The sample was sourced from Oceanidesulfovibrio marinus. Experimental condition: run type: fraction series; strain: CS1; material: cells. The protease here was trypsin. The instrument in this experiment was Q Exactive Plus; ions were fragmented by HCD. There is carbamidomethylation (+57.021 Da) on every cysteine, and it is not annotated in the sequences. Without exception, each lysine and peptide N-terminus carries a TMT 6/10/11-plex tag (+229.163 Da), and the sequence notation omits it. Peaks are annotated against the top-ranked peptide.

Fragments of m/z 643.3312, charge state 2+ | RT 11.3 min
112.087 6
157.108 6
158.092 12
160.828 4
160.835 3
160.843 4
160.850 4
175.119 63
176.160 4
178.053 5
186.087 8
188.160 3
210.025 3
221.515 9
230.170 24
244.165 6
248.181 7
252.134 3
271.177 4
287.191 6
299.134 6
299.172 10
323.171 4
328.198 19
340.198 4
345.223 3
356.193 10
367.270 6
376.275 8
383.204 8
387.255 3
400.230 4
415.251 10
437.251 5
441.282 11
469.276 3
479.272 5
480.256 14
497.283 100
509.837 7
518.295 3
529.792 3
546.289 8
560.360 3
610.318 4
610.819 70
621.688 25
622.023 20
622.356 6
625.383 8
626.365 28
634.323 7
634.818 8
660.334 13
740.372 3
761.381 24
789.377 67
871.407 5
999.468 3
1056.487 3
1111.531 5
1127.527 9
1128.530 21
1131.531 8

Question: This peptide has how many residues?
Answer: Peptide length = 10 residues.

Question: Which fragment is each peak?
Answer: 175.12 (y1 +R), 400.23 (y4 +PGA), 497.28 (y5 +P), 740.37 (y7 +NE), 871.41 (y8 +M), 999.47 (y9 +Q), 287.19 (b1 +G), 415.25 (b2 +Q), 546.29 (b3 +M), 660.33 (b4 +N), 789.38 (b5 +E), 1111.53 (b9), 157.11 (y1-H2O), 158.09 (y1-NH3), 383.20 (y4-NH3), 480.26 (y5-NH3), 387.26 (a2), 518.30 (a3), 761.38 (a5), 634.32 (parent-H2O 2+), 634.82 (parent-NH3 2+), 252.13 (int. PPG), 323.17 (int. PPGA), 112.09 (R-NH3 immonium), 230.17 (intact tag)

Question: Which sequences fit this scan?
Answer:
  GQMNEPPGAR, probability 0.99

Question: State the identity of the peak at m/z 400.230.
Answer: The annotation at m/z 400.230 is y4, which stands for the last 4 residues (PGAR), charge 1+.

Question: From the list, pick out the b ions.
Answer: b1, b2, b3, b4, b5 and b9.

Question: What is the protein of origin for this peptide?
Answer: ATP synthase subunit beta (atpD, A0A6P1ZNR4), residues 214 to 223.

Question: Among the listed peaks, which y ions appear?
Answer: y1, y4, y5, y7, y8 and y9.